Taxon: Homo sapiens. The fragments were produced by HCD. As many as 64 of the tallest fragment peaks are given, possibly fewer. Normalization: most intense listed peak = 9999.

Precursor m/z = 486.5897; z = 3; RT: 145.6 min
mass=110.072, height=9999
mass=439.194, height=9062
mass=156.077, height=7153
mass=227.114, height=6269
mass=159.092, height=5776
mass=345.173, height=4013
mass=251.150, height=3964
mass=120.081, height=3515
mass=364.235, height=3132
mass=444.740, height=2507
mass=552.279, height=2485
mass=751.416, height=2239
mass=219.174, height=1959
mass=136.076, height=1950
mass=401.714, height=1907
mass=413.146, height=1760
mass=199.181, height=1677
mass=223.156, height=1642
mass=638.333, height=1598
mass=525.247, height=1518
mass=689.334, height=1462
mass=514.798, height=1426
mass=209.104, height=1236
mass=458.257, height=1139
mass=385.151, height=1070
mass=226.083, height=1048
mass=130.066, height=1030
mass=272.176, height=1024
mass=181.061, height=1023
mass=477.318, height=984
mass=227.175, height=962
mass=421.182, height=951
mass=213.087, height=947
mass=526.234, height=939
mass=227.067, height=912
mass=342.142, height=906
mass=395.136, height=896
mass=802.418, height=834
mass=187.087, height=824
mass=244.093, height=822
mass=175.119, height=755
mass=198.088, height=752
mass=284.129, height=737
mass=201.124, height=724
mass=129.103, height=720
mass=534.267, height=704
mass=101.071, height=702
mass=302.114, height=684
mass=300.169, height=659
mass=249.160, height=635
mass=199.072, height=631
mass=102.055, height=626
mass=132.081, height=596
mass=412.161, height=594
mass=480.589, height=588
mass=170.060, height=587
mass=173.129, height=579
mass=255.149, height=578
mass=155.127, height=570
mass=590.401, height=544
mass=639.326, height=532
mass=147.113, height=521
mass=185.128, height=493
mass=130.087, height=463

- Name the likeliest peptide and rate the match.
  1. QDWLILHIPDAH (very high)

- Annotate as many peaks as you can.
  101.071 is a1 | 110.072 is H immonium | 156.077 is y1 | 159.092 is W immonium | 199.181 is int LI-CO | 209.104 is y2-H2O | 213.087 is int PD | 223.156 is int LH-CO | 226.083 is b2-H2O | 227.067 is b2-NH3 | 227.114 is y2 | 227.175 is int LI | 244.093 is b2 | 251.150 is int LH | 272.176 is int WL-CO | 300.169 is int WL | 302.114 is int DW | 342.142 is y3 | 345.173 is y6 2+ | 364.235 is int ILH | 401.714 is y7 2+ | 412.161 is b3-H2O | 413.146 is b3-NH3 | 421.182 is y4-H2O | 439.194 is y4 | 444.740 is b7-H2O 2+ | 458.257 is y8 2+ | 477.318 is int LILH | 480.589 is prec-H2O 3+ | 514.798 is y9 2+ | 525.247 is b4-H2O | 526.234 is b4-NH3 | 534.267 is y5-H2O | 552.279 is y5 | 638.333 is b5-H2O | 689.334 is y6 | 751.416 is b6-H2O | 802.418 is y7

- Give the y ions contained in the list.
  y1, y2, y3, y4, y5, y6, y7, y8 and y9.

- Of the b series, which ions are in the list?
  b2.

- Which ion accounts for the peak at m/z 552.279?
  The annotation at m/z 552.279 is y5, which stands for the last 5 residues (IPDAH), charge 1+.